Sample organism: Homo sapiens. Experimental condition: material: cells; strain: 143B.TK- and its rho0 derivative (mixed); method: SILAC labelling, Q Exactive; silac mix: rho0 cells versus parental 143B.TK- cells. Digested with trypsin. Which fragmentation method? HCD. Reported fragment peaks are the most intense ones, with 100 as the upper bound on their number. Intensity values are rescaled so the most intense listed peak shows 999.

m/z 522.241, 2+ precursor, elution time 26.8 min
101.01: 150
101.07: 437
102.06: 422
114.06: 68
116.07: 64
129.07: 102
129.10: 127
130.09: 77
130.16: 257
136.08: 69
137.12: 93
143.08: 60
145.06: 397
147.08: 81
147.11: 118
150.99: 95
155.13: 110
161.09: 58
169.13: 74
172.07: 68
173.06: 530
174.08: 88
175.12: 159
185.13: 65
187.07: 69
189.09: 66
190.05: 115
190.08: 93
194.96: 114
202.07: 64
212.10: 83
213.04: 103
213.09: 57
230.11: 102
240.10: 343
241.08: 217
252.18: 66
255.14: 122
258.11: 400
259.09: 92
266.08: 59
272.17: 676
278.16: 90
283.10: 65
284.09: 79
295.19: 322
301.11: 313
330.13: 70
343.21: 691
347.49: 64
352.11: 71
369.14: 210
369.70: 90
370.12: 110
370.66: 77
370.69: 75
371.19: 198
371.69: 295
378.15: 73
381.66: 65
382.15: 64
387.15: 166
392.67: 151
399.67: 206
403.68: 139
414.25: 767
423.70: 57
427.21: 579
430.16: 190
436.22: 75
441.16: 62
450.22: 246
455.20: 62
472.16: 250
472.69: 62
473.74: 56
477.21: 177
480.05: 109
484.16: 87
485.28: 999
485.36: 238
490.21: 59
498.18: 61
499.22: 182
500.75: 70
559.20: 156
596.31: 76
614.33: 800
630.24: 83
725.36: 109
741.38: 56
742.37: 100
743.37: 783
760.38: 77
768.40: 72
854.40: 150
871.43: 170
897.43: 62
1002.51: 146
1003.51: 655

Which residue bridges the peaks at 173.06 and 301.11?
Subtraction gives 128.05, which matches the residue mass of glutamine (Q) (128.06).

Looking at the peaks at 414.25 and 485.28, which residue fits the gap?
It works out to 71.03, which fits alanine (A) (residue mass 71.04).

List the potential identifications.
[Carbamyl]-EQEEAAAPR
P(correct): 0.99
Could also be: none close

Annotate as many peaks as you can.
101.07 (imm. Q), 102.06 (imm. E), 143.08 (int(AA)), 145.06 (a_1), 173.06 (b_1), 175.12 (y_1), 230.11 (int(QE-CO)), 240.10 (int(QE-H2O)), 241.08 (int(EE-H2O)), 255.14 (y_2-NH3), 258.11 (int(QE)), 259.09 (int(EE)), 272.17 (y_2), 283.10 (b_2-H2O), 284.09 (b_2-NH3), 301.11 (b_2), 330.13 (int(EEA)), 343.21 (y_3), 369.14 (int(QEE-H2O)), 387.15 (int(QEE)), 414.25 (y_4), 427.21 (y_8-H2O 2+), 430.16 (b_3), 436.22 (y_8 2+), 485.28 (y_5), 559.20 (b_4), 596.31 (y_6-H2O), 614.33 (y_6), 630.24 (b_5), 725.36 (y_7-H2O), 743.37 (y_7), 854.40 (y_8-NH3), 871.43 (y_8)